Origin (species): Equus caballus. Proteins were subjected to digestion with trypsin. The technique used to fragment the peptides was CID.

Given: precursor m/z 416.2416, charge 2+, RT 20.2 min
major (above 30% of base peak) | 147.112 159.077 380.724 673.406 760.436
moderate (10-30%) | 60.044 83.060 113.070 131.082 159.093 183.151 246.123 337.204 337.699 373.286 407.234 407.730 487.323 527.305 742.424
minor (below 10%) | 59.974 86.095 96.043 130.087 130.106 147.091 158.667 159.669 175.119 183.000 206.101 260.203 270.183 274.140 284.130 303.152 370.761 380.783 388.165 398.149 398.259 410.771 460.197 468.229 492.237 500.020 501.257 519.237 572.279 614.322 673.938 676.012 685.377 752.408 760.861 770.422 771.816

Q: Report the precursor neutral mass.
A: 830.469 Da, from (m/z − 1.00728) × 2.

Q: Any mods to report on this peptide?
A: The answer is no.

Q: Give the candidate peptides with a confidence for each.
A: ASWNLLK (confidence 0.99)

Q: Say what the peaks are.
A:
* 147.112 = y_1
* 373.286 = y_3
* 487.323 = y_4
* 673.406 = y_5
* 337.204 = y_5 2+
* 760.436 = y_6
* 380.724 = y_6 2+
* 159.077 = b_2
* 572.279 = b_5
* 685.377 = b_6
* 130.087 = y_1-NH3
* 742.424 = y_6-H2O
* 131.082 = a_2
* 407.234 = prec-H2O 2+
* 407.730 = prec-NH3 2+
* 388.165 = SWN internal
* 60.044 = immonium S
* 86.095 = immonium L/I
* 159.093 = immonium W

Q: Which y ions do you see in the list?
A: y1, y3, y4, y5 and y6.

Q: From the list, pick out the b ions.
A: b2, b5 and b6.

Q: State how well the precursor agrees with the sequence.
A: Theory gives m/z 416.2398; the error is then +4.3 ppm.